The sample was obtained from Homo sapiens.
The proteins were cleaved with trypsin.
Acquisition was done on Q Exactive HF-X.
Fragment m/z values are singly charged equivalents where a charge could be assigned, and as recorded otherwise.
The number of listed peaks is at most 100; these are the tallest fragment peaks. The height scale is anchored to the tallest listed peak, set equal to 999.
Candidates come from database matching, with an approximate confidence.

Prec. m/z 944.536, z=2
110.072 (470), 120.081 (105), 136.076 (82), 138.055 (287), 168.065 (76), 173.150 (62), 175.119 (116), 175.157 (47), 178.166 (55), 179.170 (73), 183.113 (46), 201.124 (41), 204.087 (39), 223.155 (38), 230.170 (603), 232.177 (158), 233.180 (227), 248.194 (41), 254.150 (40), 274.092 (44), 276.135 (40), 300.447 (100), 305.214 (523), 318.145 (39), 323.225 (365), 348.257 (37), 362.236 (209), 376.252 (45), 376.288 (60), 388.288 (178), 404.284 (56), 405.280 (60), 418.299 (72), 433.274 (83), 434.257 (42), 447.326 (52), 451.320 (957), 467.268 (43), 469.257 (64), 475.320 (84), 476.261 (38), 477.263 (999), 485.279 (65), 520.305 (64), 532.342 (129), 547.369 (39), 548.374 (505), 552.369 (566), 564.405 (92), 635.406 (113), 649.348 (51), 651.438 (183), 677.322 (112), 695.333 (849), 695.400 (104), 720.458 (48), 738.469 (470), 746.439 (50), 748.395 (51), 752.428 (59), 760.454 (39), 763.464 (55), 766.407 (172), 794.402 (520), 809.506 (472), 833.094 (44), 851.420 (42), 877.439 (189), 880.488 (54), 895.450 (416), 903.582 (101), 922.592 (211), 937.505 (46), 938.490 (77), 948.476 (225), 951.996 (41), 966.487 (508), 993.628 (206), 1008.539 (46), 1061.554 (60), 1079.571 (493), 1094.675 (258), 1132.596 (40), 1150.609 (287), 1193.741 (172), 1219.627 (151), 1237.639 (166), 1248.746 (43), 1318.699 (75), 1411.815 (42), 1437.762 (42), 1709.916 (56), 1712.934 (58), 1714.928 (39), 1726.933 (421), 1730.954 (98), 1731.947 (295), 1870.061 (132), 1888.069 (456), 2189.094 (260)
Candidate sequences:
- (+304.21)-GDW(+31.99)VTALASVTK(+304.21): 90%
Monoisotopic mass: 1887.0599 Da
Backbone bonds with an ion: 11 of 11
Source protein: Titin (TTN, Q8WZ42)
Position in protein: 19964-19975
Neutral mass: 1887.057 Da
Assignments: int(VT-H2O) 183.113; int(VT) 201.124; tag ion 305.214; int(W(+31.99)V) 318.145; b1 362.236; y1 451.320; b2 477.263; y2 552.369; y3 651.438; b3-H2O 677.322; b3 695.333; y4-H2O 720.458; y4 738.469; a4 766.407; b4 794.402; y5 809.506; b5-H2O 877.439; b5 895.450; y6 922.592; a6 938.490; b6-H2O 948.476; b6 966.487; y7 993.628; b7-H2O 1061.554; b7 1079.571; y8 1094.675; b8-H2O 1132.596; b8 1150.609; y9 1193.741; b9-H2O 1219.627; b9 1237.639; b10-H2O 1318.699; y10 1411.815; b11 1437.762; p 1888.069